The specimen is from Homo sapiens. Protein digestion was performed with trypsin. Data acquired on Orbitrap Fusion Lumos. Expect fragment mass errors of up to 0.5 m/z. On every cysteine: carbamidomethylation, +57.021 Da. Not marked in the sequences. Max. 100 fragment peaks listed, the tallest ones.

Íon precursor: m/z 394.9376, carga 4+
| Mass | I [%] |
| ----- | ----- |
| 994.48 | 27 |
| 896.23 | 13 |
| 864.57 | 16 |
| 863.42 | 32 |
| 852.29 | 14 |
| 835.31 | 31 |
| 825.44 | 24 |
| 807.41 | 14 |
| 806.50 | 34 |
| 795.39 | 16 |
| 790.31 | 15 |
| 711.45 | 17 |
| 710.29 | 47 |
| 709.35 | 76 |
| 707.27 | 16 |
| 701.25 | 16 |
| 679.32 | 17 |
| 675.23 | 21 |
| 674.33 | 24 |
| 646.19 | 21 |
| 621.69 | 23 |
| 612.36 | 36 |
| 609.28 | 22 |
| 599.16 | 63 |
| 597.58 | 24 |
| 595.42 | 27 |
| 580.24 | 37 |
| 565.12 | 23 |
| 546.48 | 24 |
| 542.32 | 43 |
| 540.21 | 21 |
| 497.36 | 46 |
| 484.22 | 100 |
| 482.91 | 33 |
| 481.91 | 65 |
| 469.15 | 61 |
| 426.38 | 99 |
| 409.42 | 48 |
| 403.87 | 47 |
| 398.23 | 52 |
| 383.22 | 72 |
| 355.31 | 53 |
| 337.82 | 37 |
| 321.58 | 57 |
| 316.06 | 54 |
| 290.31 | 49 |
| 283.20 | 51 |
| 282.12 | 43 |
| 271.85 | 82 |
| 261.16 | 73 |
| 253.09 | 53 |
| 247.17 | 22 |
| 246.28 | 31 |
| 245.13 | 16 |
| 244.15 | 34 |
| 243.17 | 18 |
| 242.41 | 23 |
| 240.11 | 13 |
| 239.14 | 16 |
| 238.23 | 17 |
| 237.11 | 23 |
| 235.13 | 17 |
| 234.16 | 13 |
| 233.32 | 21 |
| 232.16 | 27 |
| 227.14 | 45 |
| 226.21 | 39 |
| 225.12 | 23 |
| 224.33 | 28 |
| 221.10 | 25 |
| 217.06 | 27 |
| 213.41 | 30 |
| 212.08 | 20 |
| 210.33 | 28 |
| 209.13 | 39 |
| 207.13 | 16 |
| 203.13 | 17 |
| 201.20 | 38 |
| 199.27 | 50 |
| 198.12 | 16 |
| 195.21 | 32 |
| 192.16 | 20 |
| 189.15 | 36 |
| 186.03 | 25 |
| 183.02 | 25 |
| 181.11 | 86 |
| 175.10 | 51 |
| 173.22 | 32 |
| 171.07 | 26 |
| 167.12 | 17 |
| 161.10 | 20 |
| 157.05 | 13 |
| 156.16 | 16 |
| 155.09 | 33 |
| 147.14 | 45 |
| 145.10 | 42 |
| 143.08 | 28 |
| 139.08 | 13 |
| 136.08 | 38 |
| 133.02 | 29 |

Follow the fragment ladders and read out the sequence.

The precursor ion at m/z 394.9376 carries charge 4+, so its neutral mass is 1575.721 Da.

In the y series, reading runs from the C-terminus and begins at water plus a proton (19.018):
y1 175.10: +156.08 = R
y2 246.28: +71.18 = A
y3 383.22: +136.94 = H
y4 484.22: +101.00 = T
y5 612.36: +128.14 = K/Q
y6 709.35: +96.99 = P
y7 806.50: +97.15 = P
y8 863.42: +56.92 = G
y9 994.48: +131.06 = M
Step from the final y ion to the whole peptide (MH+): 582.25 = a gap that this step does not resolve

Together the steps give <582.25>MGPP(K/Q)THAR, with each open stretch written as its mass.

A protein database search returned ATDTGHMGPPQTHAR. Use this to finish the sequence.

The gap of 582.25 is ATDTGH, calculated 582.240.
Total: 1575.721 Da calculated, 1575.721 Da from the precursor.

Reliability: 99%
Fragment ions: 145.10 -> a2, 173.22 -> b2, 175.10 -> y1, 246.28 -> y2, 383.22 -> y3, 403.87 -> y7^2, 469.15 -> y13^3, 484.22 -> y4, 565.12 -> b6-18, 612.36 -> y5, 709.35 -> y6, 806.50 -> y7, 807.41 -> y7 isotope, 863.42 -> y8, 864.57 -> y8 isotope, 994.48 -> y9